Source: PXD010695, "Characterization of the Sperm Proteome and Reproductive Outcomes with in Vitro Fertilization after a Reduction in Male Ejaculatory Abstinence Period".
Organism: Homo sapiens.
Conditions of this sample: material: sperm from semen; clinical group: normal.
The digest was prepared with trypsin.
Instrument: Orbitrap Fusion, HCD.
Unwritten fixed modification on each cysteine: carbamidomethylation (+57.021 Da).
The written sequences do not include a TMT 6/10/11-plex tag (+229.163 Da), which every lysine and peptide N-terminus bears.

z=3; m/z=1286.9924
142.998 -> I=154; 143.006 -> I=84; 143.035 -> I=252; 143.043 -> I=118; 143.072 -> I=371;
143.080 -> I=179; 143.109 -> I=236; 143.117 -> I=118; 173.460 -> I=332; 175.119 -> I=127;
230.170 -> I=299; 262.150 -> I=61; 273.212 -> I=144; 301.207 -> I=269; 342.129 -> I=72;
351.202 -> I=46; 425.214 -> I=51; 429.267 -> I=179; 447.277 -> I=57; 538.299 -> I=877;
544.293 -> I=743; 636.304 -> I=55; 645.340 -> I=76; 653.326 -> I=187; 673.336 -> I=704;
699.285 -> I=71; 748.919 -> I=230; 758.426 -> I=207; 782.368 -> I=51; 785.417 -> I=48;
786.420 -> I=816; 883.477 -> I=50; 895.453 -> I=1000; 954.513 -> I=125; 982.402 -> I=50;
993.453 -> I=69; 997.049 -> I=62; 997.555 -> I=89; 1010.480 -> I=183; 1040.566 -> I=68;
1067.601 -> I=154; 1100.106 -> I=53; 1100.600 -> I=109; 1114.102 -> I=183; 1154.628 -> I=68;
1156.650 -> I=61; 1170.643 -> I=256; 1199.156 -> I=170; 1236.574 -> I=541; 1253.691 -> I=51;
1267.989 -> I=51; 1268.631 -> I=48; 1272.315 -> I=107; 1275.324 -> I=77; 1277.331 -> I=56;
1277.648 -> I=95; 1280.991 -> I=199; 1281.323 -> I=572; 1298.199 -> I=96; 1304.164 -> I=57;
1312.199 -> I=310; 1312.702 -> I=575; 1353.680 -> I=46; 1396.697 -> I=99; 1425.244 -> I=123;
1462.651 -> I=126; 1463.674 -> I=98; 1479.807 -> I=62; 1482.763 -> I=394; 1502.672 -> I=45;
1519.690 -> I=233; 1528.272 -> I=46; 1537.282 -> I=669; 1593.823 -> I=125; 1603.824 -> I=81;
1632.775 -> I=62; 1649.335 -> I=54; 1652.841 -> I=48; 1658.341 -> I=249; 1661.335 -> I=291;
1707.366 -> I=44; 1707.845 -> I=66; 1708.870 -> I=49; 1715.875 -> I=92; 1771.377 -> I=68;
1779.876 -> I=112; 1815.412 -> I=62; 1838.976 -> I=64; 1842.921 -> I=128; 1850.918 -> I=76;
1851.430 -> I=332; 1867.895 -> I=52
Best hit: AQDEIPALSVSRPQTGLSFLGPEPEDLEDLYSR (confidence 99%)
Elemental formula: C167[13C]4H269N42[15N]O58
Error: +0.7 ppm
Bond coverage: 25 of 32
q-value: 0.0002
Protein's organism: Homo sapiens
Observed mass: 3857.955 Da
Residues whose order the peaks leave open: S11-R12, P13-L17, P22-E23, P24-E25
Ion assignments: y1 at 175.119; cleaved tag at 230.170; y2 at 262.150; a1 at 273.212; b1 at 301.207; internal PED at 342.129; y3 at 425.214; b2 at 429.267; y4 at 538.299; b3 at 544.293; y5-NH3 at 636.304; a4 at 645.340; y5 at 653.326; b4 at 673.336; internal PEDLED at 699.285; b12(2+) at 748.919; a5 at 758.426; y6 at 782.368; b5 at 786.420; b6 at 883.477; y7 at 895.453; b7 at 954.513; y8-NH3 at 993.453; b17(2+) at 997.049; b17(2+)+i at 997.555; y8 at 1010.480; b18(2+) at 1040.566; b8 at 1067.601; b19(2+) at 1114.102; b9 at 1154.628; b20(2+) at 1170.643; b21(2+) at 1199.156; y10 at 1236.574; b10 at 1253.691; precursor-H2O(3+) at 1280.991; precursor-NH3(3+) at 1281.323; b23(2+) at 1312.199; b23(2+)+i at 1312.702; y25(2+) at 1396.697; b25(2+) at 1425.244; b12-NH3 at 1479.807; b26(2+) at 1482.763; y13-NH3 at 1502.672; y13 at 1519.690; y28-H2O(2+) at 1528.272; y28(2+) at 1537.282; y29(2+) at 1593.823; b28(2+) at 1603.824; y14 at 1632.775; y30-H2O(2+) at 1649.335; b29-NH3(2+) at 1652.841; y30(2+) at 1658.341; b29(2+) at 1661.335; b30-H2O(2+) at 1708.870; y32-NH3(2+) at 1771.377; b32(2+) at 1842.921